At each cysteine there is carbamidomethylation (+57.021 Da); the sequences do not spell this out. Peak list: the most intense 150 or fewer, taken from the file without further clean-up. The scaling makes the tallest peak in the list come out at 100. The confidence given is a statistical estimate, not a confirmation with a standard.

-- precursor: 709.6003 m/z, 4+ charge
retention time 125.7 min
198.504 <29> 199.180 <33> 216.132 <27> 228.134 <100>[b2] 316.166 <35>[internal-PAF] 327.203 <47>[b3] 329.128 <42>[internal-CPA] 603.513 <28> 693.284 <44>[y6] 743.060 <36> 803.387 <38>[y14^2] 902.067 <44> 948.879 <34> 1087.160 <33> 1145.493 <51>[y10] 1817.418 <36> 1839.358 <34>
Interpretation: INVLCPAFVDTPLLHSVEHEDNMGK
Reliability: uncertain, 60%
Neutral mass: 2834.372 Da

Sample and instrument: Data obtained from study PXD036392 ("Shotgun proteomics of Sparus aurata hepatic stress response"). Species: Sparus aurata. Experimental condition: material: liver; trial: net handling; time: 45 days. Enzyme used for proteolysis: trypsin. The spectra were recorded on Q Exactive.